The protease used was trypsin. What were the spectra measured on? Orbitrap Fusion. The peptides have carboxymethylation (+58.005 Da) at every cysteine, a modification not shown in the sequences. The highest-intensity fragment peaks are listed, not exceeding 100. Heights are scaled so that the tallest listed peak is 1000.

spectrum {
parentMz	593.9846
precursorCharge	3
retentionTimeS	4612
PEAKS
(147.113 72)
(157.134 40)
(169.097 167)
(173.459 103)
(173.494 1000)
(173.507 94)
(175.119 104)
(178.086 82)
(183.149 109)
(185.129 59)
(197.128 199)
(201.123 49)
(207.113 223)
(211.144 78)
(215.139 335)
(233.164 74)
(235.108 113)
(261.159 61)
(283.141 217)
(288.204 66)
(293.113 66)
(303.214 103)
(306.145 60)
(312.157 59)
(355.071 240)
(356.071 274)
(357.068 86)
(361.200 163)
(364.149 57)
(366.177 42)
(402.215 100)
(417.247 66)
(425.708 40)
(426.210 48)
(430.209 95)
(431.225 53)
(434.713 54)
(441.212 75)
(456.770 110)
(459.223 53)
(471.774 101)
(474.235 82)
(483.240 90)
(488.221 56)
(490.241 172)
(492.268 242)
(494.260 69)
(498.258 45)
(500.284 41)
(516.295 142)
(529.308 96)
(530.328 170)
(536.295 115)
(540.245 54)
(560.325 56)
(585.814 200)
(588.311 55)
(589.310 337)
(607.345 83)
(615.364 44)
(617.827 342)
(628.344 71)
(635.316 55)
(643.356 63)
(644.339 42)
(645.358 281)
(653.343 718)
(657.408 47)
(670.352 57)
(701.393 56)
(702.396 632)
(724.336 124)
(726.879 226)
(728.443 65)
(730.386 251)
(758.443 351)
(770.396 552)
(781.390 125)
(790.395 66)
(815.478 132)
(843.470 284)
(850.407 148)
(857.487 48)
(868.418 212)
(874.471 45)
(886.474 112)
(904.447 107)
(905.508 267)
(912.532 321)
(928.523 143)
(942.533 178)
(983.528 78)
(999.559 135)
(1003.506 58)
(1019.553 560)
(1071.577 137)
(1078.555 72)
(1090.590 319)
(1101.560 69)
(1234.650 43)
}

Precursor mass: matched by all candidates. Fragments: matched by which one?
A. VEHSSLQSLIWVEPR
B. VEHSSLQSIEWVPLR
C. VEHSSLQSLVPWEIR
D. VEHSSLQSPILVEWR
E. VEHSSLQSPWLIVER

(D)

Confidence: high
Assigned peaks:
175.12  y1
201.12  a2
361.20  y2
366.18  b3
425.71  b8-H2O^2
434.71  b8^2
456.77  y7^2
474.24  b9-H2O^2
483.24  b9^2
490.24  y3
500.28  y8^2
540.25  b5
588.31  parent-NH3^3
589.31  y4
635.32  b6-H2O
702.40  y5
781.39  b7
815.48  y6
850.41  b8-H2O
868.42  b8
912.53  y7
999.56  y8
1078.56  b10